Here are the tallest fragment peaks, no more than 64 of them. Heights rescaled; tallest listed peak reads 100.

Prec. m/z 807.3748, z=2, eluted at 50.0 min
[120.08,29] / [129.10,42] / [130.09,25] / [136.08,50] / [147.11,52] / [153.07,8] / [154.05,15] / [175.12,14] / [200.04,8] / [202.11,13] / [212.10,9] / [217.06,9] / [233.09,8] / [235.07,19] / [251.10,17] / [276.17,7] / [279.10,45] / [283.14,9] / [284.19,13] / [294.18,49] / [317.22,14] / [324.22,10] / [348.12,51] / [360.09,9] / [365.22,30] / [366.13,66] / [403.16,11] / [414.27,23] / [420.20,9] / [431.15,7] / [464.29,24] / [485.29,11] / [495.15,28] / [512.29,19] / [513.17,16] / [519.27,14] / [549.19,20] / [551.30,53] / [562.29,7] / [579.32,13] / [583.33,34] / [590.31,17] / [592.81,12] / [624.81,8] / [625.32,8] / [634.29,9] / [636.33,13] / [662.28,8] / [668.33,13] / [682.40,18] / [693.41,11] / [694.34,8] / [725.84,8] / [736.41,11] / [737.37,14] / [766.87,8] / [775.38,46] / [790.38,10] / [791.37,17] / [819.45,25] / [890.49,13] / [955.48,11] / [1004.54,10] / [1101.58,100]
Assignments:
* 147.11 = y1
* 294.18 = y2
* 365.22 = y3
* 512.29 = y4
* 583.33 = y5
* 682.40 = y6
* 819.45 = y7
* 890.49 = y8
* 1004.54 = y9
* 1101.58 = y10
* 551.30 = y10++
* 624.81 = y11++
* 668.33 = y12++
* 725.84 = y13++
* 279.10 = b2
* 366.13 = b3
* 513.17 = b4
* 129.10 = y1-H2O
* 130.09 = y1-NH3
* 276.17 = y2-H2O
* 592.81 = y11-CH4SO++
* 636.33 = y12-CH4SO++
* 348.12 = b3-H2O
* 495.15 = b4-H2O
* 251.10 = a2
* 775.38 = precursor-CH4SO++
* 212.10 = internal PN
* 217.06 = internal SM(ox)-H2O
* 235.07 = internal SM(ox)
* 283.14 = internal PNA
* 420.20 = internal PNAH
* 519.27 = internal PNAHV
* 590.31 = internal PNAHVA
* 120.08 = F immonium
* 136.08 = Y immonium
Proposed peptide: YDSM(ox)PNAHVAFAFK (99%)
Chemical formula: C74H104N18O21S
Monoisotopic mass: 1612.7344 Da
Precursor mass error: +0.4 ppm
Share of listed intensity explained: 74%
Bonds covered: 13 of 13
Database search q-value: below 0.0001
From protein: Mitochondrial Processing Peptidase beta subunit (MPP, D8LCM5)
Location: 280-293
Organism: Ectocarpus siliculosus
Measured neutral mass: 1612.735 Da

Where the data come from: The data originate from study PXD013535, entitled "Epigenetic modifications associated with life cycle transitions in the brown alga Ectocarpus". The sample under study is from Ectocarpus siliculosus. The sample: strain: Ec32; material: histones from isolated nuclei; extract: acid-extracted histones, SDS-PAGE gel band, protease digest. The proteins underwent trypsin digestion. The mass spectrometer used was Q Exactive HF-X, with HCD as the fragmentation method.